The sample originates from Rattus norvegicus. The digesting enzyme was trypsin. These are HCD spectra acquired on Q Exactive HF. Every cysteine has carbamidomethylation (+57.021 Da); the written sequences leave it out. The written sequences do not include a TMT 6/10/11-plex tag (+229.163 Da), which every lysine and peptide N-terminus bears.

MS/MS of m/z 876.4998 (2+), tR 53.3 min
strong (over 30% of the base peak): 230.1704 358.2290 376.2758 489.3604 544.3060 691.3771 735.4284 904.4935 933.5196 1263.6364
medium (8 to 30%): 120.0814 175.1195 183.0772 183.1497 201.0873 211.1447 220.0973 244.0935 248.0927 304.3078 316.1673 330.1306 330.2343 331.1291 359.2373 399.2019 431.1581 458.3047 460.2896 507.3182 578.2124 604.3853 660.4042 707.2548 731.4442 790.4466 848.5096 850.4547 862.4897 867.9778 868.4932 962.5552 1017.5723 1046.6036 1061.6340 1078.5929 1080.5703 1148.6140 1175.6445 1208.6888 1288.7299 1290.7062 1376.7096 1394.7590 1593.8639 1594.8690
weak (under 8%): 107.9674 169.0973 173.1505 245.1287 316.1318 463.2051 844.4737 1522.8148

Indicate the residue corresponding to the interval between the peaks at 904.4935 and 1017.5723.
It works out to 113.0788, which fits leucine or isoleucine (L/I) (residue mass 113.0841).

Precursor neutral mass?
1750.985 Da, from (m/z − 1.00728) × 2.

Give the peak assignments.
376.2758 y1 +K, 489.3604 y2 +I, 604.3853 y3 +D, 735.4284 y4 +M, 848.5096 y5 +I, 962.5552 y6 +N, 1061.6340 y7 +V, 1208.6888 y8 +F, 1394.7590 y9 +W, 358.2290 b1 +Q, 544.3060 b2 +W, 691.3771 b3 +F, 790.4466 b4 +V, 904.4935 b5 +N, 1017.5723 b6 +I, 1148.6140 b7 +M, 1263.6364 b8 +D, 1376.7096 b9 +I, 330.2343 a1, 867.9778 precursor-NH3(2+), 120.0814 Imm-F, 230.1704 whole tag

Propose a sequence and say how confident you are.
QWFVNIMDIK (prob. 0.99)

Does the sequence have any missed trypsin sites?
Missed cleavages: none.

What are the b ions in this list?
b1, b2, b3, b4, b5, b6, b7, b8 and b9.